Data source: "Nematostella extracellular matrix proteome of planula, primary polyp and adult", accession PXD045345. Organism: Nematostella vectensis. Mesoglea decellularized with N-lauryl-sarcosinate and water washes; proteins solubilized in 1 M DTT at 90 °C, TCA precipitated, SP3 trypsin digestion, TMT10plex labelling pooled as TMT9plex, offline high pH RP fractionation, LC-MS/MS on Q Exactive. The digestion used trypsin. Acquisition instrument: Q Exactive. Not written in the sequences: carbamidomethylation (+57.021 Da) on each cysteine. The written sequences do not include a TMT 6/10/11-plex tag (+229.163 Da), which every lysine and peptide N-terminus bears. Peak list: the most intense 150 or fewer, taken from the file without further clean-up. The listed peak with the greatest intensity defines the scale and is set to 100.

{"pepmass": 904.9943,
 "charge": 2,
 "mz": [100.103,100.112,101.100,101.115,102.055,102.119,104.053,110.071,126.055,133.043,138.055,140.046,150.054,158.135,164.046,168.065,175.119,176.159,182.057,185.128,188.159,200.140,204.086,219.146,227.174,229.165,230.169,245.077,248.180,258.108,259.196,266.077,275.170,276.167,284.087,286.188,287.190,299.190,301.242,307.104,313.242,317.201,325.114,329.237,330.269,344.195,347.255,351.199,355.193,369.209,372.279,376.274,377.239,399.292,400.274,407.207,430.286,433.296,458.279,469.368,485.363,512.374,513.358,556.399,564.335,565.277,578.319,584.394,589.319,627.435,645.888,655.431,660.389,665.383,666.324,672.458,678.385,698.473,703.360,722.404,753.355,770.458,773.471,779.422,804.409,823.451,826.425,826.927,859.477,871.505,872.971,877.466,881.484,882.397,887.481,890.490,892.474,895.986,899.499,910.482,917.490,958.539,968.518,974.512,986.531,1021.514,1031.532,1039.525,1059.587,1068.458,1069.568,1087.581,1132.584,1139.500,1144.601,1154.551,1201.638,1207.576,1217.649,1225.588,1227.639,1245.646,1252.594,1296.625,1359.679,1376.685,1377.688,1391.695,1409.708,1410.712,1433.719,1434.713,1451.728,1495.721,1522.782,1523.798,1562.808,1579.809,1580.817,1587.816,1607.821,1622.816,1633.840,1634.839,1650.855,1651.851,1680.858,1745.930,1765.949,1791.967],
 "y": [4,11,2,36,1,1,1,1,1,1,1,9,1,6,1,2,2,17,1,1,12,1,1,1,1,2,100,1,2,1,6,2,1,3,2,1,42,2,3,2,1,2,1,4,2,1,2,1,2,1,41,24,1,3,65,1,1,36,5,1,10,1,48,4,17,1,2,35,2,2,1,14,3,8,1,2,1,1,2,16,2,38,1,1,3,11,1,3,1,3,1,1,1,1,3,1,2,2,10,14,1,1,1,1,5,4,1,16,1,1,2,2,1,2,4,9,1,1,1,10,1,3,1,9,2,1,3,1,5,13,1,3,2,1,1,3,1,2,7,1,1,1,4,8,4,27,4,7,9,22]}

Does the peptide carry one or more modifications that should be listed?
Negative.

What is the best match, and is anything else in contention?
GILAADESTGTMGK
ID confidence: 99%
Not ruled out: none found

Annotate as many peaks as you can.
102.055 immonium E
104.053 immonium M
185.128 int LA
227.174 int IL
230.169 tag ion
245.077 int DE
258.108 int AAD
259.196 a1
287.190 b1
372.279 a2
376.274 y1
400.274 b2
433.296 y2
485.363 a3
513.358 b3
556.399 a4
564.335 y3
584.394 b4
627.435 a5
655.431 b5
665.383 y4
722.404 y5
770.458 b6
823.451 y6
871.505 a7
881.484 b7-H2O
892.474 y7-H2O
895.986 precursor-H2O++
899.499 b7
910.482 y7
958.539 a8
968.518 b8-H2O
986.531 b8
1021.514 y8-H2O
1039.525 y8
1059.587 a9
1069.568 b9-H2O
1087.581 b9
1144.601 b10
1154.551 y9
1207.576 y10-H2O
1217.649 a11
1225.588 y10
1227.639 b11-H2O
1245.646 b11
1296.625 y11
1376.685 b12
1391.695 y12-H2O
1409.708 y12
1433.719 b13
1522.782 y13

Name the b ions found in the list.
b1, b2, b3, b4, b5, b6, b7, b8, b9, b10, b11, b12 and b13.

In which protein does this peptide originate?
Fructose-bisphosphate aldolase (NEMVEDRAFT_v1g244812, A7SF13), residues 26 to 39.

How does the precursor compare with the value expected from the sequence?
Calculated m/z: 904.9950; error: -0.8 ppm.